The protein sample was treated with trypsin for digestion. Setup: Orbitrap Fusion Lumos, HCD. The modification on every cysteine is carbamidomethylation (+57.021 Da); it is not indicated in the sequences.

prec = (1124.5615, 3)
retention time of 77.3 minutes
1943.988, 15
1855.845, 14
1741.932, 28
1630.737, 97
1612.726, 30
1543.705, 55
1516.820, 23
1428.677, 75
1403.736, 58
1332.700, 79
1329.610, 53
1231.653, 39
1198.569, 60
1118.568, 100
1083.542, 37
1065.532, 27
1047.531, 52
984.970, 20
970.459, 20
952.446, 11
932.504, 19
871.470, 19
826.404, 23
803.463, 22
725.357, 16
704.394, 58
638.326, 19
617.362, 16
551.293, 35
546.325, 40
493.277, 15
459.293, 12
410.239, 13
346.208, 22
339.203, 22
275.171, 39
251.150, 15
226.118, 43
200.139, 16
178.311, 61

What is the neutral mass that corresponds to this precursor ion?
3370.663 Da; that is (m/z − 1.00728) times 3.

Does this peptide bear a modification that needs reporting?
No, nothing to report.

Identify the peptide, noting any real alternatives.
HLSNVSSTGSIDMVDSPQLATLADEVSASLAKQ (99%)

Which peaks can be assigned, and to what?
200.14 int. AK | 226.12 int. PQ | 251.15 b2 | 275.17 y2 | 339.20 int. PQL | 346.21 y3 | 410.24 int. PQLA | 459.29 y4 | 546.33 y5 | 551.29 b5 | 617.36 y6 | 638.33 b6 | 704.39 y7 | 725.36 b7 | 803.46 y8 | 826.40 b8 | 871.47 y17^2 | 932.50 y9 | 952.45 b10-H2O | 970.46 b10 | 984.97 b19^2 | 1047.53 y10 | 1065.53 b11-H2O | 1083.54 b11 | 1118.57 y11 | 1198.57 b12 | 1231.65 y12 | 1329.61 b13 | 1332.70 y13 | 1403.74 y14 | 1428.68 b14 | 1516.82 y15 | 1543.71 b15 | 1612.73 b16-H2O | 1630.74 b16 | 1741.93 y17 | 1855.85 b18 | 1943.99 y19

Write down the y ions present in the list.
y2, y3, y4, y5, y6, y7, y8, y9, y10, y11, y12, y13, y14, y15, y17 and y19.

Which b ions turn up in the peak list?
b2, b5, b6, b7, b8, b10, b11, b12, b13, b14, b15, b16, b18 and b19.